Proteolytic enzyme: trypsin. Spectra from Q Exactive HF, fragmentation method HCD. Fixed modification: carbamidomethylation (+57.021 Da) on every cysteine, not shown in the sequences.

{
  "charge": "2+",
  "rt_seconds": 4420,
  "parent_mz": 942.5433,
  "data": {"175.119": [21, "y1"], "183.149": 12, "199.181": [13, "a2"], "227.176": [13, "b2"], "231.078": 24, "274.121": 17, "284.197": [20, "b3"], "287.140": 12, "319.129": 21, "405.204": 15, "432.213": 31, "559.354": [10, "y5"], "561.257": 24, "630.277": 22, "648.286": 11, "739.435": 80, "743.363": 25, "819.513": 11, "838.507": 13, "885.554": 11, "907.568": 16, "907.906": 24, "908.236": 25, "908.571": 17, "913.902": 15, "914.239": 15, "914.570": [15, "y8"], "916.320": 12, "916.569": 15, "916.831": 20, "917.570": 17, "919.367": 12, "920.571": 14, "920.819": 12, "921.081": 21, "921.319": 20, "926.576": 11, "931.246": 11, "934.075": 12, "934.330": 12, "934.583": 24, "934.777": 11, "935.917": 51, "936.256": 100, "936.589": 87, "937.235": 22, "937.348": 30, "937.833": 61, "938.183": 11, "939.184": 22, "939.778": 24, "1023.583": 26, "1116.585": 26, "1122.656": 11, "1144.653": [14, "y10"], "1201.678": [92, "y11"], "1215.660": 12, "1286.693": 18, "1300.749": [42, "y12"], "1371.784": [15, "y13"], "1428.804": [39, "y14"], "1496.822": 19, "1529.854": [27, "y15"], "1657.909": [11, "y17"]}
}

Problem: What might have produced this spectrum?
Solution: ILGATGAVGTELLELLASR
Conf.: near certain, 99%